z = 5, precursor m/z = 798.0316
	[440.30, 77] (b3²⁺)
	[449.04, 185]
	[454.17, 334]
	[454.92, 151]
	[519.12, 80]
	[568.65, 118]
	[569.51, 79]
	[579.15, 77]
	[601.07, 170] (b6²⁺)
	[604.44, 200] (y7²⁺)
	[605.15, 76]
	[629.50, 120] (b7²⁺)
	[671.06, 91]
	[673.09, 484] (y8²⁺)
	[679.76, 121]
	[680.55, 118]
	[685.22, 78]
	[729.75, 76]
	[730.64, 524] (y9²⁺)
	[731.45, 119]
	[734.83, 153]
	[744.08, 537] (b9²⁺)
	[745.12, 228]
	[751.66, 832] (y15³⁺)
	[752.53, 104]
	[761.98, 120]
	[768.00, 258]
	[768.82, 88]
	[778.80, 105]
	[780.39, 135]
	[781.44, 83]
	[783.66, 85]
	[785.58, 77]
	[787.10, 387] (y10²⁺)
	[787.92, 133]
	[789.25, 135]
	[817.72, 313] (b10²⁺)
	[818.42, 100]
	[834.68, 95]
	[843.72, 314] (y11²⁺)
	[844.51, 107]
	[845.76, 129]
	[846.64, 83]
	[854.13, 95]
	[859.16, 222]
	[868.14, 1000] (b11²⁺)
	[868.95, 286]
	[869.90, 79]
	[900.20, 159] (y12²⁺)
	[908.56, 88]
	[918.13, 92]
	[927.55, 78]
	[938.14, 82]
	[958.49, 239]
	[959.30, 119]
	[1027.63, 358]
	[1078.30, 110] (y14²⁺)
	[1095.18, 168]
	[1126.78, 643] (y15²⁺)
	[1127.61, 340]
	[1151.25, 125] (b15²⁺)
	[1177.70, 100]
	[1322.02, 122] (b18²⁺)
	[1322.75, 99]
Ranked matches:
- [TMT6plex]-K[TMT6plex]YESAYGTQFTPC[Nethylmaleimide]QLLLDHANN[Deamidated]SSK[TMT6plex]K[TMT6plex] - low
- [TMT6plex]-K[TMT6plex]YESAYGTQFTPC[Nethylmaleimide]QLLLDHAN[Deamidated]NSSK[TMT6plex]K[TMT6plex] - very low
The site of the modification is ambiguous.
Neutral mass: 3985.122 Da

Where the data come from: The analysed material came from Mus musculus. The peptides result from digestion with trypsin. Spectra from LTQ Orbitrap Velos, fragmentation method CID. Low-resolution MS/MS; allow 0.5 m/z on fragment masses.